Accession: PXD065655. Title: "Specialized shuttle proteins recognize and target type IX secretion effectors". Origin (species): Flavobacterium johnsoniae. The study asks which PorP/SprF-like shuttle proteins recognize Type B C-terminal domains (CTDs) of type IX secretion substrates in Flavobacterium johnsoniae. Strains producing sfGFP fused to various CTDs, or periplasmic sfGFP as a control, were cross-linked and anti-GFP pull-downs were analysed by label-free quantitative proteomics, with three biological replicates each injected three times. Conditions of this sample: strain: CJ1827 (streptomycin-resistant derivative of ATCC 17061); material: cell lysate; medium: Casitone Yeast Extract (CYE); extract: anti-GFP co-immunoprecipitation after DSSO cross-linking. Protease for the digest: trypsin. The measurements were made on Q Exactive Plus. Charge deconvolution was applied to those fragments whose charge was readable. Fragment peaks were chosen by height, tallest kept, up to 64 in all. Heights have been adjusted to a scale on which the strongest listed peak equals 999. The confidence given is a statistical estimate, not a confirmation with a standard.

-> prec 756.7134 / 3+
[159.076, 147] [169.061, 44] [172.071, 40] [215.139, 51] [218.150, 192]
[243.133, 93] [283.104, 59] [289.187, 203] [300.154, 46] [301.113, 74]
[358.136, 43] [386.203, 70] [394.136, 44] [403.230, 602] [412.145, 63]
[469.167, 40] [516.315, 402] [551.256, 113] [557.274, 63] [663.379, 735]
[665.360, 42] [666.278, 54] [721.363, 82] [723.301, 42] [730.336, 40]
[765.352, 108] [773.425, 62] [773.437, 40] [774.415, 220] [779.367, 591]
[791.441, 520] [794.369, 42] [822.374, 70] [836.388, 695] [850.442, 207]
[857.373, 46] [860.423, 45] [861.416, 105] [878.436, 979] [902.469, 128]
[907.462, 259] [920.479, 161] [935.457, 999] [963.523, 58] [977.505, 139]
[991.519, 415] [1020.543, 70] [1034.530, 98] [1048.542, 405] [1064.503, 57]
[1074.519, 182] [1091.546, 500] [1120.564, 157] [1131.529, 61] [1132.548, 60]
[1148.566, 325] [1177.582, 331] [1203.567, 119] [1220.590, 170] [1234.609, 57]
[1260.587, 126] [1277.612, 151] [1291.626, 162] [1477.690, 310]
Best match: AFKNQEYSDHKEQFLVER (0.90)
PTMs: none
Calculated monoisotopic mass: 2267.0971 Da
Error: +9.4 ppm
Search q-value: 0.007
Measured neutral mass: 2267.118 Da
Residues the ladder does not order: A1-K11, V16-R18
Fragment assignments: {"403.230": "y3+", "516.315": "y4+", "663.379": "y5+", "791.441": "y6+", "920.479": "y7+", "1477.690": "b12+", "386.203": "y3-NH3+", "773.425": "y6-H2O+", "774.415": "y6-NH3+", "902.469": "y7-H2O+", "730.336": "b12-H2O++", "794.369": "b13-H2O++"}